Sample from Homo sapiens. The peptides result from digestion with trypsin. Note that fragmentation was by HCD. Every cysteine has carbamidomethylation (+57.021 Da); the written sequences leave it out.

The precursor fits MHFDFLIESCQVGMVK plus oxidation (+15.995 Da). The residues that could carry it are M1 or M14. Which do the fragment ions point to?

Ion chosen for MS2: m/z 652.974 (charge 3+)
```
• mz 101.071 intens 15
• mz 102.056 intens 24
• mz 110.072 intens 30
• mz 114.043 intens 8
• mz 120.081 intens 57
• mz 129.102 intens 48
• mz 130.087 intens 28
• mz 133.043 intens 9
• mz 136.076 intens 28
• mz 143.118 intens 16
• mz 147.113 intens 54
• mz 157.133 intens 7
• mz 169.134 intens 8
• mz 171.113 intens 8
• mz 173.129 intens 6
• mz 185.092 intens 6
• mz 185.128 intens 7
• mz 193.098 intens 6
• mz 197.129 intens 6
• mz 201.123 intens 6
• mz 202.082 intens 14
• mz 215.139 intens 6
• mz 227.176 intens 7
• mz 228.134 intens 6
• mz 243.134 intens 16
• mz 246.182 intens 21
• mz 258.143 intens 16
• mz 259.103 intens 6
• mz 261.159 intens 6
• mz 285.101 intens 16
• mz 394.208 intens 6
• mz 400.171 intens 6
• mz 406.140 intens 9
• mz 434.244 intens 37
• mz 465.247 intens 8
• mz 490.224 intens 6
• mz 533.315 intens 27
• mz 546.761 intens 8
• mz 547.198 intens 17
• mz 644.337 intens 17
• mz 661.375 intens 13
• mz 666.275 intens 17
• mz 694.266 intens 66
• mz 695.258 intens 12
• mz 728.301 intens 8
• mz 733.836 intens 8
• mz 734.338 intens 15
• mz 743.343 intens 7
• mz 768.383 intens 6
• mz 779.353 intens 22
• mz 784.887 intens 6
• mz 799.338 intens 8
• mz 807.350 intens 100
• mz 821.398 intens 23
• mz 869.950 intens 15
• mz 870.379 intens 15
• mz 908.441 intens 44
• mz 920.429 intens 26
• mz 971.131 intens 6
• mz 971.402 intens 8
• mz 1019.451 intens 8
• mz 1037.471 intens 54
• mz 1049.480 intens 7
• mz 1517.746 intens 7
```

b5+ at 694.266, b6+ at 807.350 and y9+ at 1037.471 will fit M1 but will not fit M14. Localized to M1: M(+15.99)HFDFLIESCQVGMVK.

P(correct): 99%
What each peak is:
147.113	y1+
246.182	y2+
434.244	y4+
533.315	y5+
661.375	y6+
821.398	y7+
908.441	y8+
1037.471	y9+
285.101	b2+
547.198	b4+
694.266	b5+
807.350	b6+
920.429	b7+
1049.480	b8+
129.102	y1-H2O+
130.087	y1-NH3+
644.337	y6-NH3+
666.275	a5+
779.353	a6+
215.139	IE-CO internal
227.176	LI internal
228.134	QV internal
243.134	IE internal
261.159	FL internal
101.071	immonium Q
102.056	immonium E
110.072	immonium H
120.081	immonium F
133.043	immonium C(cam)